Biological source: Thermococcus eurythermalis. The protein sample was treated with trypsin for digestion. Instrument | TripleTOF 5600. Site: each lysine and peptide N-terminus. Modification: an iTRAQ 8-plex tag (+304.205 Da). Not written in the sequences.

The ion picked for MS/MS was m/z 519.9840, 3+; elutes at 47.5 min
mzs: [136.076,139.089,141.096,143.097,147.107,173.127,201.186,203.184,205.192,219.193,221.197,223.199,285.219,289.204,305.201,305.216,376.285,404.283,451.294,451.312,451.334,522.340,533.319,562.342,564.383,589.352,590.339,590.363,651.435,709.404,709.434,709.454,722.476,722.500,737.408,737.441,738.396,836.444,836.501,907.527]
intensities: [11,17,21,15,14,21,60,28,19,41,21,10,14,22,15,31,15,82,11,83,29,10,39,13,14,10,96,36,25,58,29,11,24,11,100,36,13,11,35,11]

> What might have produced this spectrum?
VEGFVASLK [confident]

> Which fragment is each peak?
451.312 = y1; 564.383 = y2; 651.435 = y3; 722.476 = y4; 404.283 = b1; 533.319 = b2; 590.339 = b3; 737.408 = b4; 836.501 = b5; 907.527 = b6; 376.285 = a1; 562.342 = a3; 305.216 = tag ion